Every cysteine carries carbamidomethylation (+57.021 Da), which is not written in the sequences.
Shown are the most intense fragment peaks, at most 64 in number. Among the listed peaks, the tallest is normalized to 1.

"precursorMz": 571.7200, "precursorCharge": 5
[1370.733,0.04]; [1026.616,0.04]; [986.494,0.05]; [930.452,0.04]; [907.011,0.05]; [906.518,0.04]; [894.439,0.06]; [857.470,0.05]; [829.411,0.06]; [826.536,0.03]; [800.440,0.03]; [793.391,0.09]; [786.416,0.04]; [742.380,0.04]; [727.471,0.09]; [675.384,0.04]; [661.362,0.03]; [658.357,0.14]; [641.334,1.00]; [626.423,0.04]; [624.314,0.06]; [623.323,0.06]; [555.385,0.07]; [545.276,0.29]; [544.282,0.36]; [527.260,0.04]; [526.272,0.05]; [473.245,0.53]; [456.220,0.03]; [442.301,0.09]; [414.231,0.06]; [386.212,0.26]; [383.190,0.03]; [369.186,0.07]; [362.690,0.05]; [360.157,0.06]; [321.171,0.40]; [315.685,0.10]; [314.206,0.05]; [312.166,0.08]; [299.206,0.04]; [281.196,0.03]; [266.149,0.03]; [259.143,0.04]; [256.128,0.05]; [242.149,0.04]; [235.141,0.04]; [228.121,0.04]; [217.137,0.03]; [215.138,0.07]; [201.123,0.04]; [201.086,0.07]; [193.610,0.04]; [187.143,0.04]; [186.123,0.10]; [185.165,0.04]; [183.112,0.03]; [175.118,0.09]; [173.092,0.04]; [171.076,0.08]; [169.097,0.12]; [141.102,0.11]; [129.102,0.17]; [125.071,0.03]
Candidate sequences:
#1 GKIDMLQAEVTALKTLVITSTPASPNR: confident
Calculated monoisotopic mass: 2853.5634 Da
Error: +0.1 ppm
Intensity explained: 81%
Protein match: Guanine nucleotide exchange factor for Rab-3A (RAB3IL1, Q8TBN0)
Species: Homo sapiens
Observed mass: 2853.564 Da
Residues whose order the peaks leave open: G1-K2, A8-E9, V10-L13, K14-T15, L16-V17, I18-T19, P25-N26
Interpreted peaks:
141.102	b(3)-18(2+)
169.097	b(2)-17
173.092	int. TA
175.118	y(1)
183.112	int. VT-18
186.123	b(2)
187.143	int. TL-28
193.610	y(3)(2+)
201.086	int. AE
201.123	int. VT
215.138	int. TL
228.121	y(4)-18(2+)
242.149	int. LQ
256.128	int. PAS
281.196	b(3)-18
299.206	b(3)
312.166	y(6)-18(2+)
314.206	int. TLV
321.171	y(6)(2+)
360.157	int. IDM
362.690	y(7)-18(2+)
369.186	y(3)-17
386.212	y(3)
414.231	b(4)
442.301	int. KTLV
456.220	y(4)-17
473.245	y(4)
526.272	y(5)-18
527.260	b(5)-18
544.282	y(5)
545.276	b(5)
623.323	y(6)-18
624.314	y(6)-17
641.334	y(6)
658.357	b(6)
742.380	y(7)
786.416	b(7)
800.440	b(15)(2+)
829.411	y(8)
906.518	b(17)(2+)
907.011	b(17)(2+) isotope
986.494	b(9)
1370.733	b(13)

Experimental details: Material from Homo sapiens was analysed. The peptides come from proteins digested with trypsin. Fragmentation method: HCD.